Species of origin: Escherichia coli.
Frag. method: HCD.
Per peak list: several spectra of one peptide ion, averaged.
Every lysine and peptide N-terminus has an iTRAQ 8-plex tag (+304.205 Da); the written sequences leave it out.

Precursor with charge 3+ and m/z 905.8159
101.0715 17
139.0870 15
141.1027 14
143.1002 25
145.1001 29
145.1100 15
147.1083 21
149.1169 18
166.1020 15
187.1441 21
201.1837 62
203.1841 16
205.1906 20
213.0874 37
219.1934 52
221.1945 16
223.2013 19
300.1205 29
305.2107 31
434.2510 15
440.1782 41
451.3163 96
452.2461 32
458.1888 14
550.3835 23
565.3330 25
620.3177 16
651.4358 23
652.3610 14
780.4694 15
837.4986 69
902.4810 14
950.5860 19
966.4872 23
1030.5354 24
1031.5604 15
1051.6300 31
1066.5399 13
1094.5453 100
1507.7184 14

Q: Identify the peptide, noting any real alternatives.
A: M(+15.99)ISGQEQPDSGTITLGETVK
How sure: 99%
Next best: none found

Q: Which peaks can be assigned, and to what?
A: 451.3163 (y1+); 550.3835 (y2+); 651.4358 (y3+); 780.4694 (y4+); 837.4986 (y5+); 950.5860 (y6+); 1051.6300 (y7+); 452.2461 (b1+); 565.3330 (b2+); 652.3610 (b3+); 966.4872 (b6+); 1094.5453 (b7+); 902.4810 (b6-CH4SO+); 1030.5354 (b7-CH4SO+); 1066.5399 (a7+); 213.0874 (internal PD); 300.1205 (internal PDS); 458.1888 (internal PDSGT); 101.0715 (Imm-Q); 305.2107 (intact tag)

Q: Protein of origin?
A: Energy-dependent translational throttle protein EttA (ettA, P0A9W3), residues 368 to 387.